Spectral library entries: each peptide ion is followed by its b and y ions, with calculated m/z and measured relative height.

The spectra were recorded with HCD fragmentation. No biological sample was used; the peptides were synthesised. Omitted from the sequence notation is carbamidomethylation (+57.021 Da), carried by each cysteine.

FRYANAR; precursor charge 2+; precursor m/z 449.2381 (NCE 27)
[
175.119: 458 y1;
304.177: 227 b2;
594.299: 1000 y5;
652.320: 298 b5;
723.357: 320 b6
]

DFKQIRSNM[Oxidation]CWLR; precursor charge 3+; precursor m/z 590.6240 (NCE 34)
[
175.119: 530 y1;
263.103: 88 b2;
288.203: 101 y2;
317.660: 19 y4^2+;
391.198: 41 b3;
394.724: 30 b6^2+;
438.240: 13 b7^2+;
474.282: 91 y3;
491.715: 5 y7^2+;
495.262: 31 b8^2+;
519.256: 78 b4;
568.779: 12 b9^2+;
569.766: 143 y8^2+;
626.308: 436 y9^2+;
632.340: 15 b5;
634.313: 101 y4;
690.337: 1000 y10^2+;
754.385: 495 y11^2+;
781.348: 15 y5;
827.919: 17 y12^2+;
982.423: 14 y7
]

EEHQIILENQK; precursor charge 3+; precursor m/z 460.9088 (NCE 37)
[
147.113: 121 y1;
195.111: 26 y3^2+;
275.171: 196 y2;
316.174: 53 y5^2+;
389.214: 518 y3;
396.151: 448 b3;
518.257: 557 y4;
524.210: 1000 b4;
631.341: 946 y5;
637.294: 499 b5;
744.425: 87 y6;
750.378: 61 b6
]

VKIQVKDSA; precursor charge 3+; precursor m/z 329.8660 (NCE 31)
[
177.087: 365 y2;
228.171: 594 b2;
420.209: 1000 y4;
444.761: 242 y8^2+;
469.313: 351 b4;
519.277: 487 y5;
647.336: 205 y6;
760.420: 146 y7
]

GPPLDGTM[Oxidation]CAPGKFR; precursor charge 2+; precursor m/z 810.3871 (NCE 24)
[
155.081: 370 b2;
252.134: 185 b3;
322.187: 159 y2;
365.218: 129 b4;
480.245: 645 b5;
570.768: 316 y10^2+;
604.357: 839 y5;
628.282: 168 y11^2+;
675.394: 320 y6;
733.350: 525 y13^2+;
781.876: 359 y14^2+;
982.460: 119 y8;
1016.418: 396 b10;
1140.529: 1000 y10;
1255.556: 355 y11;
1465.693: 444 y13
]

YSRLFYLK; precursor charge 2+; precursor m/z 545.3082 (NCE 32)
[
147.113: 709 y1;
260.197: 725 y2;
407.204: 38 b3;
415.713: 17 b6^2+;
423.260: 29 y3;
520.288: 27 b4;
667.356: 172 b5;
830.420: 1000 b6;
926.546: 18 y7;
943.504: 358 b7
]